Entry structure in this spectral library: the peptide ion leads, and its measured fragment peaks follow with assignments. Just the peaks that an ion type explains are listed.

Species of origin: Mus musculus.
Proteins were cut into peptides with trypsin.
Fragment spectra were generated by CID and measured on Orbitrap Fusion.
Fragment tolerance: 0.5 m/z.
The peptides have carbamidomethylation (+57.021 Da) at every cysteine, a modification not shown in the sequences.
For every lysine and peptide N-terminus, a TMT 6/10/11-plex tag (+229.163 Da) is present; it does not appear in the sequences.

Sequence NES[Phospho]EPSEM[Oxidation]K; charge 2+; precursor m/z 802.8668
1) 473.3;29 "b2"
2) 542.4;58 "b3-98"
3) 671.3;76 "b4-98"
4) 672.3;23 "b4-98 13C"
5) 753.9;1000 "precursor-98^2+"
6) 794.2;93 "precursor-18^2+"
7) 836.5;72 "y5"
8) 965.4;30 "y6"
ID confidence: 98%

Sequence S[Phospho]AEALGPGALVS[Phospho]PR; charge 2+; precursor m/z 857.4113
1) 272.2;33 "y2"
2) 369.1;21 "a1"
3) 499.3;24 "b3-98"
4) 597.3;27 "b3"
5) 651.4;20 "y5"
6) 778.6;22 "y8-98"
7) 781.5;32 "b5"
8) 808.7;1000 "precursor-98^2+"
9) 933.5;36 "y9"
10) 1246.6;40 "y12"
11) 1344.8;59 "b12-98"
ID confidence: 99%